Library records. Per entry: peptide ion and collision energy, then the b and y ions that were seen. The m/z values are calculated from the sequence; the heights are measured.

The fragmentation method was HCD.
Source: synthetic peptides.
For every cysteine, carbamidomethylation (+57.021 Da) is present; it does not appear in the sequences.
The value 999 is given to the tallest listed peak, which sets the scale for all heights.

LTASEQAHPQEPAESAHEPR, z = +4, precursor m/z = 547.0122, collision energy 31
- 175.119 (30) <y1>
- 215.139 (360) <b2>
- 269.640 (120) <y4(2+)>
- 272.172 (480) <y2>
- 305.159 (50) <y5(2+)>
- 348.675 (130) <y6(2+)>
- 401.214 (100) <y3>
- 413.196 (70) <y7(2+)>
- 449.881 (60) <y12(3+)>
- 495.567 (40) <y13(3+)>
- 497.241 (330) <y9(2+)>
- 519.246 (20) <y14(3+)>
- 538.273 (240) <y4>
- 561.762 (20) <y10(2+)>
- 561.933 (80) <y15(3+)>
- 604.947 (130) <y16(3+)>
- 609.310 (100) <y5>
- 625.792 (20) <y11(2+)>
- 633.958 (539) <y17(3+)>
- 657.637 (999) <y18(3+)>
- 674.318 (599) <y12(2+)>
- 691.319 (290) <y19(3+)>
- 696.342 (260) <y6>
- 742.847 (150) <y13(2+)>
- 778.366 (120) <y14(2+)>
- 825.385 (160) <y7>
- 842.395 (80) <y15(2+)>
- 896.422 (70) <y8>
- 906.917 (130) <y16(2+)>
- 950.433 (350) <y17(2+)>
- 985.951 (40) <y18(2+)>
- 993.475 (230) <y9>
- 1122.517 (40) <y10>
- 1347.629 (80) <y12>

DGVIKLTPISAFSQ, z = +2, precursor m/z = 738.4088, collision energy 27
- 147.076 (440) <y1>
- 234.108 (999) <y2>
- 272.124 (190) <b3>
- 381.177 (230) <y3>
- 385.208 (90) <b4>
- 412.747 (30) <b8(2+)>
- 452.214 (60) <y4>
- 469.289 (50) <b9(2+)>
- 512.805 (90) <b10(2+)>
- 513.303 (50) <b5>
- 539.246 (100) <y5>
- 548.324 (70) <b11(2+)>
- 602.850 (20) <y11(2+)>
- 621.858 (50) <b12(2+)>
- 626.387 (140) <b6>
- 665.374 (120) <b13(2+)>
- 727.435 (450) <b7>
- 749.383 (370) <y7>
- 850.430 (60) <y8>
- 937.572 (200) <b9>
- 1024.604 (110) <b10>
- 1091.609 (70) <y10>
- 1095.641 (390) <b11>
- 1204.694 (40) <y11>
- 1242.709 (300) <b12>
- 1329.741 (90) <b13>

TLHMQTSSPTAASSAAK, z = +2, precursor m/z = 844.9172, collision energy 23
- 218.150 (20) <y2>
- 352.198 (280) <b3>
- 376.219 (20) <y4>
- 463.251 (30) <y5>
- 483.238 (180) <b4>
- 534.288 (30) <y6>
- 611.297 (160) <b5>
- 657.311 (20) <b13(2+)>
- 700.827 (30) <b14(2+)>
- 712.345 (130) <b6>
- 736.346 (140) <b15(2+)>
- 737.851 (999) <y15(2+)>
- 771.865 (160) <b16(2+)>
- 799.377 (70) <b7>
- 803.426 (210) <y9>
- 886.409 (130) <b8>
- 890.458 (100) <y10>
- 977.490 (160) <y11>
- 1078.537 (210) <y12>
- 1206.596 (190) <y13>
- 1226.583 (30) <b12>
- 1337.637 (190) <y14>

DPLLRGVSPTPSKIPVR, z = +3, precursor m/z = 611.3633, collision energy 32
- 175.119 (120) <y1>
- 213.087 (70) <b2>
- 306.713 (40) <y5(2+)>
- 326.171 (70) <b3>
- 350.229 (30) <y6(2+)>
- 371.240 (430) <y3>
- 376.227 (20) <b7(2+)>
- 398.756 (969) <y7(2+)>
- 419.743 (120) <b8(2+)>
- 439.255 (30) <b4>
- 449.279 (20) <y8(2+)>
- 468.269 (110) <b9(2+)>
- 484.324 (290) <y4>
- 497.806 (40) <y9(2+)>
- 518.793 (50) <b10(2+)>
- 541.322 (50) <y10(2+)>
- 595.356 (30) <b5>
- 612.419 (170) <y5>
- 619.367 (10) <y12(2+)>
- 652.378 (20) <b6>
- 697.417 (30) <y13(2+)>
- 699.451 (330) <y6>
- 731.425 (30) <b14(2+)>
- 751.446 (100) <b7>
- 753.959 (50) <y14(2+)>
- 796.504 (999) <y7>
- 810.501 (80) <y15(2+)>
- 838.478 (320) <b8>
- 897.552 (60) <y8>
- 994.604 (40) <y9>
- 1036.579 (220) <b10>
- 1220.663 (10) <b12>

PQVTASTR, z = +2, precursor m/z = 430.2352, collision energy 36
- 175.119 (320) <y1>
- 226.119 (719) <b2>
- 276.167 (30) <y2>
- 325.187 (30) <b3>
- 363.199 (90) <y3>
- 434.236 (180) <y4>
- 535.283 (679) <y5>
- 634.352 (999) <y6>
- 762.410 (549) <y7>

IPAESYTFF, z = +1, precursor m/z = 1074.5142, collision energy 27
- 211.144 (240) <b2>
- 282.181 (190) <b3>
- 313.155 (250) <y2>
- 411.224 (759) <b4>
- 414.202 (150) <y3>
- 498.256 (649) <b5>
- 577.266 (120) <y4>
- 661.319 (859) <b6>
- 762.367 (999) <b7>
- 909.435 (699) <b8>
- 961.430 (899) <y8>

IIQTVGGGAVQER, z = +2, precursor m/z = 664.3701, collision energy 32
- 175.119 (50) <y1>
- 227.175 (110) <b2>
- 304.162 (20) <y2>
- 355.234 (110) <b3>
- 432.220 (60) <y3>
- 456.282 (60) <b4>
- 531.289 (50) <y4>
- 602.326 (30) <y5>
- 659.347 (70) <y6>
- 716.369 (170) <y7>
- 773.390 (999) <y8>
- 872.458 (270) <y9>
- 973.506 (340) <y10>
- 1101.565 (150) <y11>

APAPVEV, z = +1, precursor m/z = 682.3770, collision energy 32
- 169.097 (360) <b2>
- 240.134 (160) <b3>
- 247.129 (190) <y2>
- 337.187 (120) <b4>
- 346.197 (70) <y3>
- 436.255 (150) <b5>
- 443.250 (999) <y4>
- 514.287 (110) <y5>
- 565.298 (140) <b6>
- 611.340 (120) <y6>

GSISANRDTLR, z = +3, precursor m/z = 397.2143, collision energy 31
- 145.061 (30) <b2>
- 175.119 (80) <y1>
- 345.177 (10) <b4>
- 387.714 (40) <y6(2+)>
- 389.251 (70) <y3>
- 423.233 (200) <y7(2+)>
- 466.749 (999) <y8(2+)>
- 504.278 (30) <y4>
- 523.291 (250) <y9(2+)>

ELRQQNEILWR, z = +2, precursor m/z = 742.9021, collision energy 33
- 175.119 (470) <y1>
- 361.198 (118) <y2>
- 399.235 (118) <b3>
- 474.282 (118) <y3>
- 587.366 (176) <y4>
- 678.381 (999) <y10(2+)>
- 830.452 (118) <y6>
- 898.438 (235) <b7>
- 958.510 (118) <y7>
- 1011.522 (118) <b8>
- 1086.569 (176) <y8>
- 1124.606 (176) <b9>
- 1310.685 (118) <b10>